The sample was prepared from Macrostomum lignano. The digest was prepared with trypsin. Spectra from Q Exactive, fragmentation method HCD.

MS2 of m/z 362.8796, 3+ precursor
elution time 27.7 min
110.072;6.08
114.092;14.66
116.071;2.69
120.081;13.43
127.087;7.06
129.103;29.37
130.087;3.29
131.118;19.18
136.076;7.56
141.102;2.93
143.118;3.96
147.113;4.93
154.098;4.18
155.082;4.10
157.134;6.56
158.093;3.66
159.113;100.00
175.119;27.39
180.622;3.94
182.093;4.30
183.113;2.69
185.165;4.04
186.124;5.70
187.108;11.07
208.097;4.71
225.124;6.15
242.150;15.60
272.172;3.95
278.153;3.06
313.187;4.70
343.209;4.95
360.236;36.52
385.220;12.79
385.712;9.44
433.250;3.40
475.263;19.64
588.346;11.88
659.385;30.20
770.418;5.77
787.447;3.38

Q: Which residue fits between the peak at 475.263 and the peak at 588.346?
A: The peaks are 113.083 apart, matching leucine or isoleucine (L/I) with residue mass 113.084.

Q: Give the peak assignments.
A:
* 158.093 = y1-NH3
* 159.113 = a2
* 175.119 = y1
* 180.622 = y3 2+
* 186.124 = int. GK
* 187.108 = b2
* 242.150 = int. LQ
* 313.187 = int. LQA
* 343.209 = y3-NH3
* 360.236 = y3
* 385.220 = y7-H2O 2+
* 385.712 = y7-NH3 2+
* 475.263 = y4
* 588.346 = y5
* 659.385 = y6
* 770.418 = y7-NH3
* 787.447 = y7

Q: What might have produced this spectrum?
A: SVLQAIDGKR
ID confidence: high

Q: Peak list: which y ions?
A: y1, y3, y4, y5, y6 and y7.

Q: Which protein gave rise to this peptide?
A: Ldh_1_C domain-containing protein (A0A1I8JP52), residues 53 to 62; it is shared, with other genes numbering 11.